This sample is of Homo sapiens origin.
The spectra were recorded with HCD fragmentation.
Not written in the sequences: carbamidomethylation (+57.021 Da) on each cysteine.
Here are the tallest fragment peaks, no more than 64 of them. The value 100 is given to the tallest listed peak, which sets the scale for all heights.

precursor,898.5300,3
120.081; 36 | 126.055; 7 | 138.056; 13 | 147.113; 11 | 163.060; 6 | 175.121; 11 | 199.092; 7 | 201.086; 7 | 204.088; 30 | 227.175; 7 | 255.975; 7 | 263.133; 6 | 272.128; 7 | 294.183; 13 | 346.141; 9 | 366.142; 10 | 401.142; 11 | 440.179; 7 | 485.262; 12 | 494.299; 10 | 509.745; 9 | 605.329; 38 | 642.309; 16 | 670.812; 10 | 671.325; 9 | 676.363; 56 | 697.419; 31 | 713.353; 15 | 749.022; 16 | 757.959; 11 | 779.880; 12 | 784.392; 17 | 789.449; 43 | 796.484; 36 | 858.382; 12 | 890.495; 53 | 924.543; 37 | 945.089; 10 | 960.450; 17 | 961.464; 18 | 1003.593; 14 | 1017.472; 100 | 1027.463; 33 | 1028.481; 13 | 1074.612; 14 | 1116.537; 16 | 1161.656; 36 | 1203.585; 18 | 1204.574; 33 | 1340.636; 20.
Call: ILEELVVQPLLVSVSALTLATETVR
P(correct): 99%
Also possible: none in contention
Elemental formula: C122H213N29O38
Intensity explained: 39%
Cleavages seen: 13 of 24
Taxon: Homo sapiens
Residues whose order the peaks leave open: L5-V6, P9-V14, T21-V24
Marked peaks:
120.081; 36 ? | 126.055; 7 ? | 138.056; 13 ? | 147.113; 11 ? | 163.060; 6 ? | 175.121; 11 y1 | 199.092; 7 ? | 201.086; 7 ? | 204.088; 30 ? | 227.175; 7 b2 | 255.975; 7 ? | 263.133; 6 ? | 272.128; 7 ? | 294.183; 13 ? | 346.141; 9 ? | 366.142; 10 ? | 401.142; 11 ? | 440.179; 7 ? | 485.262; 12 b4 | 494.299; 10 ? | 509.745; 9 ? | 605.329; 38 y5 | 642.309; 16 ? | 670.812; 10 ? | 671.325; 9 ? | 676.363; 56 y6 | 697.419; 31 b6 | 713.353; 15 ? | 749.022; 16 ? | 757.959; 11 ? | 779.880; 12 ? | 784.392; 17 ? | 789.449; 43 y7 | 796.484; 36 b7 | 858.382; 12 ? | 890.495; 53 y8 | 924.543; 37 b8 | 945.089; 10 ? | 960.450; 17 ? | 961.464; 18 ? | 1003.593; 14 y9 | 1017.472; 100 ? | 1027.463; 33 ? | 1028.481; 13 ? | 1074.612; 14 y10 | 1116.537; 16 ? | 1161.656; 36 y11 | 1203.585; 18 ? | 1204.574; 33 ? | 1340.636; 20 ?.